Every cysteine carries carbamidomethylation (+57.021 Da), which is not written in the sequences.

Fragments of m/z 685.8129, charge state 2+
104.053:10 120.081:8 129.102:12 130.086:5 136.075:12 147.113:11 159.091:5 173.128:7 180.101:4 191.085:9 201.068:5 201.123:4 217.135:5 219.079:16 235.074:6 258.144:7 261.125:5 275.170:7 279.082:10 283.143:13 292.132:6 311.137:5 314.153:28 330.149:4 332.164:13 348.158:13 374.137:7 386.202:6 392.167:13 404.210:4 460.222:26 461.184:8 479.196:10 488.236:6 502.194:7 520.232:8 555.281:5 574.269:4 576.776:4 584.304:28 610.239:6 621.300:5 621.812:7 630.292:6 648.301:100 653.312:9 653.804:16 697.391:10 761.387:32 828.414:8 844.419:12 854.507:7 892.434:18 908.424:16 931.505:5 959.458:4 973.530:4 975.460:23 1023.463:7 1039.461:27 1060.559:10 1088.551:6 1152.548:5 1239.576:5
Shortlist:
#1 MSIM[Oxidation]MLPM[Oxidation]EQK 0.80
#2 MSIMM[Oxidation]LPM[Oxidation]EQK 0.15
The fragments leave the site open.
Neutral mass: 1369.611 Da
Fragment matches (best match): 147.113 is y1 | 275.170 is y2 | 404.210 is y3 | 648.301 is y5 | 761.387 is y6 | 892.434 is y7 | 1039.461 is y8 | 520.232 is y8²⁺ | 1152.548 is y9 | 576.776 is y9²⁺ | 1239.576 is y10 | 219.079 is b2 | 332.164 is b3 | 479.196 is b4 | 610.239 is b5 | 129.102 is y1-H2O | 130.086 is y1-NH3 | 258.144 is y2-NH3 | 386.202 is y3-H2O | 584.304 is y5-CH4SO | 630.292 is y5-H2O | 697.391 is y6-CH4SO | 975.460 is y8-CH4SO | 488.236 is y8-CH4SO²⁺ | 1088.551 is y9-CH4SO | 201.068 is b2-H2O | 314.153 is b3-H2O | 461.184 is b4-H2O | 191.085 is a2 | 653.804 is precursor-CH4SO²⁺ | 173.128 is internal SI-CO | 201.123 is internal SI | 261.125 is internal IM[Oxidation] | 279.082 is internal M[Oxidation]M | 330.149 is internal SIM[Oxidation]-H2O | 348.158 is internal SIM[Oxidation] | 374.137 is internal PM[Oxidation]E | 392.167 is internal IM[Oxidation]M | 502.194 is internal PM[Oxidation]EQ | 104.053 is Imm-M

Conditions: Recorded for this sample: run type: standard; material: synthetic tryptic peptide pool. Peptides were fragmented with HCD and the spectra were recorded on Orbitrap Fusion ETD. The peptides are synthetic standards.